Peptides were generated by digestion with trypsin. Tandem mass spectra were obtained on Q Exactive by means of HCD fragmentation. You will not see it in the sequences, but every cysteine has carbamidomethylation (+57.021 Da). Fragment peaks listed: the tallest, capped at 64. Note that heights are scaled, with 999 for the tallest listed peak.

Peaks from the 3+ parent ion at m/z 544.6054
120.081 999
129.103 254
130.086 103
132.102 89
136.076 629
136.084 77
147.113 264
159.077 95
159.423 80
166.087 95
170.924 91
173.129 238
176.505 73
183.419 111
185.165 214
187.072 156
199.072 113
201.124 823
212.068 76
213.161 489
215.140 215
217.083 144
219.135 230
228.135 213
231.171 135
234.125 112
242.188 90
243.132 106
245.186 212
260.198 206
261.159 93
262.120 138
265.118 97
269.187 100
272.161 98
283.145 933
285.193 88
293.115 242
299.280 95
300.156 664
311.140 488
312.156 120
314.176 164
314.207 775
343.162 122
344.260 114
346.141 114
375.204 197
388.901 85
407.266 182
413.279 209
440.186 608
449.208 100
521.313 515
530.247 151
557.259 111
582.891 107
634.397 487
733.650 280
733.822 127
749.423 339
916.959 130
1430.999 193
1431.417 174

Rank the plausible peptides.
FYELSENDLNFIK
Certainty: 99%

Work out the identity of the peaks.
imm(F) 120.081 | a2 283.145 | imm(Y) 136.076 | b3 440.186 | y4 521.313 | b2 311.140 | y5 634.397 | y6 749.423 | y1 147.113 | y1-H2O 129.103 | y2 260.198 | internal LNF 375.204 | y3 407.266 | internal NDL 343.162 | y1-NH3 130.086 | y4 2+ 261.159 | y2-H2O 242.188

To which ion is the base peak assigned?
The peak at m/z 120.081 is imm(F): the immonium ion of phenylalanine.

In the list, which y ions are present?
y1, y2, y3, y4, y5 and y6.